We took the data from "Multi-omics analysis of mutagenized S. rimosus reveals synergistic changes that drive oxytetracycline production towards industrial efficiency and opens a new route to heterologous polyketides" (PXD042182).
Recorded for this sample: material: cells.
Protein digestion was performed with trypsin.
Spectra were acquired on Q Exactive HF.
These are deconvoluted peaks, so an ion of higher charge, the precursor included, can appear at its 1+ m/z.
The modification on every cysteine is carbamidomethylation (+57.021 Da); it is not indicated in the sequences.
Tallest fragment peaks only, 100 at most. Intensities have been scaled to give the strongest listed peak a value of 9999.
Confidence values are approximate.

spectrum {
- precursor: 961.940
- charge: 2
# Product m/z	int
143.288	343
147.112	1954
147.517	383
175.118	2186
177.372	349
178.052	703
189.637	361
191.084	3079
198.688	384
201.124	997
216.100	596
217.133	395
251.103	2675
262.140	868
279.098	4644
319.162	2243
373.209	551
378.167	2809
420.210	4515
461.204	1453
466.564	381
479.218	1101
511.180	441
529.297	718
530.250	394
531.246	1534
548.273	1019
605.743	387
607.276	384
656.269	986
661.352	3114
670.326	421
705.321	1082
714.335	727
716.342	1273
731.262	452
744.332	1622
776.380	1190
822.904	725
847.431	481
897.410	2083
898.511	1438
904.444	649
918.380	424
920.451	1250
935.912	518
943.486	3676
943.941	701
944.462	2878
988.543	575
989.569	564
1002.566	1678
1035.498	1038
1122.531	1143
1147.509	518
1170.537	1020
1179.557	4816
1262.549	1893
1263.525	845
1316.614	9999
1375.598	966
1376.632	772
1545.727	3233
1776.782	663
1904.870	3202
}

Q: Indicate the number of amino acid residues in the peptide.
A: 18 residues in total.

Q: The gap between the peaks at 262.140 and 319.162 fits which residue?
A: A difference of 57.022 is observed; it matches glycine (G), residue mass 57.021.

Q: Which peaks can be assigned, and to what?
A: y1 +K 147.112, y2 +D 262.140, y3 +G 319.162, y4 +T 420.210, y5 +Q 548.273, y6 +L 661.352, y7 +D 776.380, y8 +A 847.431, y10 +ST 1035.498, y11 +S 1122.531, y12 +G 1179.557, y13 +H 1316.614, y15 +TQ 1545.727, y16^2 +V 822.904, y17^2 +Y 904.444, b2 +DY 279.098, b3 +V 378.167, b4 +T 479.218, b5 +Q 607.276, b6 +H 744.332, b11 1147.509, b12 +D 1262.549, b13 +L 1375.598, b17 1776.782, y5-H2O 530.250, y5-NH3 531.246, y14-NH3^2 714.335, b4-H2O 461.204, a2 251.103, a6 716.342, VT internal 201.124

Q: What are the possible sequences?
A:
  DYVTQHGSSTADLQTGDK (99%)

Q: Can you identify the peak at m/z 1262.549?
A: Assignment for m/z 1262.549: b12, i.e. the first 12 residues (DYVTQHGSSTAD), charge 1+.

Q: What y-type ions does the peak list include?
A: y1, y2, y3, y4, y5, y6, y7, y8, y10, y11, y12, y13, y15, y16 and y17.

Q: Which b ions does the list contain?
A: b2, b3, b4, b5, b6, b11, b12, b13 and b17.

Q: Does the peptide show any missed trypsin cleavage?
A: There are none.